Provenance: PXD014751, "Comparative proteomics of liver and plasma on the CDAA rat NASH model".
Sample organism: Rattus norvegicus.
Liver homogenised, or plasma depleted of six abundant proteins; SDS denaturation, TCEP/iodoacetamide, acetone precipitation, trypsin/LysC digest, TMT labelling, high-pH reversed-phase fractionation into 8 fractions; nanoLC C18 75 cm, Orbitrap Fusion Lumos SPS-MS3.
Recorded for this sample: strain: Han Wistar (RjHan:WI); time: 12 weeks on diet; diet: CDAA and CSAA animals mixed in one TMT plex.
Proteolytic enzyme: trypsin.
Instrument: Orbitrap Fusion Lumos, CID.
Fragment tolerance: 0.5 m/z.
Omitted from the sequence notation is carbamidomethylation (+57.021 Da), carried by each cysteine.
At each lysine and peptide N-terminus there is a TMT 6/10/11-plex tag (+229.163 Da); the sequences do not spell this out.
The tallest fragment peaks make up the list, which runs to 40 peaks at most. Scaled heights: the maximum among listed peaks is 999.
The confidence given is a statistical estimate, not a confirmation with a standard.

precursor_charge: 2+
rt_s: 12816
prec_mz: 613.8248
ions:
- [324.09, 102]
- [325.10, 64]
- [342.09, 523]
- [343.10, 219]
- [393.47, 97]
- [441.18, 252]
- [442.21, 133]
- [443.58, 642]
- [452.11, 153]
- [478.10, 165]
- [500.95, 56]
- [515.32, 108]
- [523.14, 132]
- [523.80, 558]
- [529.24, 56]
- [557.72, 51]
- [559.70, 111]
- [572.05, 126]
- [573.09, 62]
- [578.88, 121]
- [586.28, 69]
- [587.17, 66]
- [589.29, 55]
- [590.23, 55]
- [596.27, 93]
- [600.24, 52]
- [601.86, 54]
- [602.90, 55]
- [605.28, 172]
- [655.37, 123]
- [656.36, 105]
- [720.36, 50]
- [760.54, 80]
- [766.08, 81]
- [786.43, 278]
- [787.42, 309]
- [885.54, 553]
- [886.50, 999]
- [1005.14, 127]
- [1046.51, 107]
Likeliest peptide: LQLAMVCY
How sure: 95%
Mods: only the fixed ones; Elemental formula: C52[13C]4H92N11[15N]O14S2; Calculated monoisotopic mass: 1225.6402 Da; Mass error: -4.2 ppm; Backbone bonds with an ion: 3 of 7; Peptide ends: one end was not made by the enzyme; Order taken from the database: L1-A4, C7-Y8
Peaks accounted for: 342.09 = y2 | 441.18 = y3 | 572.05 = y4 | 655.37 = b4 | 786.43 = b5 | 885.54 = b6 | 324.09 = y2-H2O | 573.09 = y4 isotope